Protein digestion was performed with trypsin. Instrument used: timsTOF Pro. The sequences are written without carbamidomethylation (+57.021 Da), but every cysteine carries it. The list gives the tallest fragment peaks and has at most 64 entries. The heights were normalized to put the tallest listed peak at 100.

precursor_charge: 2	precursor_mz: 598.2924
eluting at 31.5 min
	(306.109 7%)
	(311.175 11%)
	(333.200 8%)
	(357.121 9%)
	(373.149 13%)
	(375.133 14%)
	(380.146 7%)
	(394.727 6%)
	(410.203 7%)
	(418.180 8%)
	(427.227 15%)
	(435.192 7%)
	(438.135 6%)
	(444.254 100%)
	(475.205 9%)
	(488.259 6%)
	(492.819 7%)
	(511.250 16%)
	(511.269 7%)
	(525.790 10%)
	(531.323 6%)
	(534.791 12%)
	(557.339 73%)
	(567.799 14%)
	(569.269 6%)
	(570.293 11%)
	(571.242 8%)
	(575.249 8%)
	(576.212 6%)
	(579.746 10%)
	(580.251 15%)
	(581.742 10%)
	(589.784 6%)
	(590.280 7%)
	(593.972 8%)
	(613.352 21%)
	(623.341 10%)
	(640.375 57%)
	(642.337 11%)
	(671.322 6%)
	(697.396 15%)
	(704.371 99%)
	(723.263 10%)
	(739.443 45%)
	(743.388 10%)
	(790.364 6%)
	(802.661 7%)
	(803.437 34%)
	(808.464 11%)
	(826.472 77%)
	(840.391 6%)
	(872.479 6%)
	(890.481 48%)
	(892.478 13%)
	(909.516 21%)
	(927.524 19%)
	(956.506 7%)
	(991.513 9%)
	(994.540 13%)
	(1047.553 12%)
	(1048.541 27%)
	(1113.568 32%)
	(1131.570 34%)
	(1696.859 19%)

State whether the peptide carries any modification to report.
Yes. To report: oxidation on M1 and oxidation on M6.

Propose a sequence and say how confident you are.
1. M(+15.99)GTSVM(+15.99)LPTAR (near certain)

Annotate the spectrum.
{"444.254": "y4", "557.339": "y5", "704.371": "y6", "803.437": "y7", "890.481": "y8", "991.513": "y9", "1048.541": "y10", "306.109": "b3", "427.227": "y4-17", "640.375": "y6-64", "739.443": "y7-64", "826.472": "y8-64", "927.524": "y9-64", "375.133": "b4-18", "575.249": "b6-64", "589.784": "p-17^2+", "435.192": "int. TSVM(+15.99)"}